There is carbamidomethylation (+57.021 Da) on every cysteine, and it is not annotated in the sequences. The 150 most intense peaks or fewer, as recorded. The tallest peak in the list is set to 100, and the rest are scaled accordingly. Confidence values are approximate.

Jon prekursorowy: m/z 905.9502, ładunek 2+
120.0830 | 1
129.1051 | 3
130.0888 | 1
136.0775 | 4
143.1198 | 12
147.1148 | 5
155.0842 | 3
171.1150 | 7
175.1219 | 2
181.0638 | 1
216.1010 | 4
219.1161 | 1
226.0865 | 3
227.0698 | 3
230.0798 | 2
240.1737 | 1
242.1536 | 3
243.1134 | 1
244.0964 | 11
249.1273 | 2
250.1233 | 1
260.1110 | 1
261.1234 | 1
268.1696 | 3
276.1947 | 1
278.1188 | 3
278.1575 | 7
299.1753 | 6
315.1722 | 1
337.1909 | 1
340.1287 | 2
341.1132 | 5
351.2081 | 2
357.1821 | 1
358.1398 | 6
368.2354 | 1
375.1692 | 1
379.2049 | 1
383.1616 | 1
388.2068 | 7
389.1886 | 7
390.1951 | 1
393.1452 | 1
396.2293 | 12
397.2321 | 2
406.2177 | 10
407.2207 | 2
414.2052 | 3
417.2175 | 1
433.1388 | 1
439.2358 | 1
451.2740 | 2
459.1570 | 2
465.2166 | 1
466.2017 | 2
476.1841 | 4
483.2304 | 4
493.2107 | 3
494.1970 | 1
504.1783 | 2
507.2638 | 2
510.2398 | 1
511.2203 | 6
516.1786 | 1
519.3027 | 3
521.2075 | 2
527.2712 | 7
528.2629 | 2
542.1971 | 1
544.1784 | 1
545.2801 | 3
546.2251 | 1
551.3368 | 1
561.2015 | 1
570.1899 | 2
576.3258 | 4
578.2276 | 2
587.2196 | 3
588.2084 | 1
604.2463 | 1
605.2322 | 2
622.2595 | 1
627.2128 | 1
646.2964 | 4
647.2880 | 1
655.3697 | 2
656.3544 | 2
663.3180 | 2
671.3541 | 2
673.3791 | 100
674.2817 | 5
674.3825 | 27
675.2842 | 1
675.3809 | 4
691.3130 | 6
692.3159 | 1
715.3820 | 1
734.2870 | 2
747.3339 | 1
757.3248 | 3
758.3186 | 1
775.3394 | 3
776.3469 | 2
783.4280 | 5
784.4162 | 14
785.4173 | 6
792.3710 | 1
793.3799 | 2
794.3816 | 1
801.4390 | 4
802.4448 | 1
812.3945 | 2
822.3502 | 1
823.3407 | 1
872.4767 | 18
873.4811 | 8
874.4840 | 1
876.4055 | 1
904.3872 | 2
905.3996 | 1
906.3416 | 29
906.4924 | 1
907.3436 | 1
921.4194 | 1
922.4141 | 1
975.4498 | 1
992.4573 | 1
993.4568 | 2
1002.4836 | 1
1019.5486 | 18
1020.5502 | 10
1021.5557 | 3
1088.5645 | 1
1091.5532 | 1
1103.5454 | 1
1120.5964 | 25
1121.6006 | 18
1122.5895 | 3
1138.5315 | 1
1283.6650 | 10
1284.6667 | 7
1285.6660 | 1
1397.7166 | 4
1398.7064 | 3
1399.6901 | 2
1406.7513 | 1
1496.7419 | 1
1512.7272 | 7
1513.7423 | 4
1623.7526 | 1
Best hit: GIQDNYTFAQPGIQMK [99%]
Mods: none | Molecular formula: C80H123N21O25S | Calculated mass: 1809.8720 Da | Bond coverage: 14 of 15 | Measured neutral mass: 1809.886 Da
Matched peaks:
y6: 673.3791
y6 iso1: 674.3825
y10: 1120.5964
y9: 1019.5486
y10 iso1: 1121.6006
y8: 872.4767
y7-NH3: 784.4162
internal-QPGI: 396.2293
a2: 143.1198
internal-QD: 244.0964
y3: 406.2177
y9 iso1: 1020.5502
y11: 1283.6650
y8 iso1: 873.4811
y3-NH3: 389.1886
y11 iso1: 1284.6667
y3-H2O: 388.2068
b2: 171.1150
internal-PGIQM: 527.2712
y2: 278.1575
y13: 1512.7272
b6: 691.3130
y7-NH3 iso1: 785.4173
b5-NH3: 511.2203
internal-QDN: 358.1398
b3: 299.1753
b6-NH3: 674.2817
y1: 147.1148
y7: 801.4390
y6 iso2: 675.3809
Y immonium: 136.0775
y5: 576.3258
y13 iso1: 1513.7423
internal-YTFA: 483.2304
internal-QD-CO: 216.1010
y12: 1397.7166
b7-NH3: 775.3394
internal-PGI: 268.1696
b4: 414.2052
y1-H2O: 129.1051
y4: 519.3027
internal-NY: 278.1188
y9 iso2: 1021.5557
internal-PG: 155.0842
internal-IQ: 242.1536
y6-NH3: 656.3544
b7-NH3 iso1: 776.3469
internal-TF: 249.1273
internal-QDNY: 521.2075
y14-NH3++: 812.3945
y3 iso1: 407.2207
a6: 663.3180
internal-QPGI iso1: 397.2321
internal-DN: 230.0798
b6 iso1: 692.3159
y7 iso1: 802.4448
F immonium: 120.0830
b8-NH3: 922.4141
y1-NH3: 130.0888
internal-IQD: 357.1821
internal-DNY: 393.1452
b6-NH3 iso1: 675.2842
y11 iso2: 1285.6660
b9-H2O: 992.4573
b5-H2O: 510.2398
b8-H2O: 921.4194
b10: 1138.5315
internal-DNYT: 494.1970
y8 iso2: 874.4840
y3-NH3 iso1: 390.1951
internal-FA: 219.1161
internal-NY-CO: 250.1233
internal-QM: 260.1110

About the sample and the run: Source species: Homo sapiens. For these spectra the fragmentation method was HCD.